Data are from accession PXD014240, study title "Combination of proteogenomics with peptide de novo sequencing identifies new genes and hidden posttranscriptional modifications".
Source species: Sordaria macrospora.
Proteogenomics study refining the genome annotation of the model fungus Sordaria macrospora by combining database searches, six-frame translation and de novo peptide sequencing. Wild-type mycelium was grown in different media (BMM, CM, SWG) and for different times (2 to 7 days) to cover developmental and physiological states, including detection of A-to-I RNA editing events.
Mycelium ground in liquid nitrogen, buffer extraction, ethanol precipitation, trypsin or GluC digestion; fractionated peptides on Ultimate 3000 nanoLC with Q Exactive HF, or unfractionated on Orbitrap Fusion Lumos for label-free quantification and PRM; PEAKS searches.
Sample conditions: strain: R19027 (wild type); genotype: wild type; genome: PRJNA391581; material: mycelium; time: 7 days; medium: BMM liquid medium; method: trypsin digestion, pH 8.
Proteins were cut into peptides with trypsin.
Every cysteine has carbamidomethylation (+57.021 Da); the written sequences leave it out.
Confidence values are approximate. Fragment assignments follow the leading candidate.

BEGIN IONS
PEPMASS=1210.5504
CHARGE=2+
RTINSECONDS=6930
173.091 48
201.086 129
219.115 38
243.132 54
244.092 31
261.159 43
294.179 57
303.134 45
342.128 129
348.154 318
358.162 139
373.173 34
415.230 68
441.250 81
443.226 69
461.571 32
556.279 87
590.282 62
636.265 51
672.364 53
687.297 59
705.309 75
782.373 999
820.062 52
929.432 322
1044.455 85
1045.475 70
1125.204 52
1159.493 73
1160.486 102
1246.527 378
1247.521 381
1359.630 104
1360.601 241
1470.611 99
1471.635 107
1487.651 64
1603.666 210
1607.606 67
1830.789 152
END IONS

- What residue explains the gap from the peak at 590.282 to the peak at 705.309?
  The distance between the peaks is 115.027, which fits the residue mass of aspartate (D), 115.027.

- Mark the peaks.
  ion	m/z
y_2 +FK	294.179
y_3 +F	441.250
y_4 +D	556.279
y_6 +PE	782.373
y_7 +F	929.432
y_8 +D	1044.455
y_9 +D	1159.493
y_10 +S	1246.527
y_11 +L	1359.630
y_12 +Q	1487.651
y_15 +DLD	1830.789
b_2 +EA	201.086
b_3 +F	348.154
b_5 +LE	590.282
b_6 +D	705.309
b_4-H2O	443.226
b_6-H2O	687.297
a_2	173.091
int AF	219.115
int LE	243.132
int DQ	244.092
int FL	261.159
int PED	342.128
int LED	358.162
int PEDFF	636.265
y_10 isotope	1247.521

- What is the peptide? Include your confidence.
  EAFLEDLDQLSDDFPEDFFK
Match confidence: 99%

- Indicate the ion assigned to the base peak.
  That peak, m/z 782.373, is y_6: the last 6 residues (PEDFFK), charge 1+.